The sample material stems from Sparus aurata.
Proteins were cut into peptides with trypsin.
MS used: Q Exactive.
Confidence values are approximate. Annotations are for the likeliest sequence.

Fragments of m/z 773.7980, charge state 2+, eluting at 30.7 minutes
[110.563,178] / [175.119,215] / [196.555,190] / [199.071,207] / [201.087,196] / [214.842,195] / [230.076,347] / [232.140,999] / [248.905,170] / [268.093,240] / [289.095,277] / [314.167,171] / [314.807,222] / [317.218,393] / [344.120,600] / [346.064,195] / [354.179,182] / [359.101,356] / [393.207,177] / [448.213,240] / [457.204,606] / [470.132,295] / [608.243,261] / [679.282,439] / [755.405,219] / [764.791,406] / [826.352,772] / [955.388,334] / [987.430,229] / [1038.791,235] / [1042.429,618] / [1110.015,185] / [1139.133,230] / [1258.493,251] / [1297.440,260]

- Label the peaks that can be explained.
  y1: 175.119
y2: 232.140
y4: 448.213
y5: 608.243
y6: 679.282
y7: 826.352
y8: 955.388
y9: 1042.429
y11: 1258.493
b2: 289.095
b3-NH3: 359.101
b11-H2O: 1297.440
prec-H2O(2+): 764.791

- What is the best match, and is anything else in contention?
  QC(cam)SESEFAC(cam)TN(deam)GR (prob. 99%)

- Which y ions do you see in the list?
  y1, y2, y4, y5, y6, y7, y8, y9 and y11.

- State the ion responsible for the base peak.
  At m/z 232.140: y2, corresponding to the last 2 residues (GR), charge 1+.

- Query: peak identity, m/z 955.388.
  That's y8 at m/z 955.388, in other words the last 8 residues (EFACTNGR), charge 1+.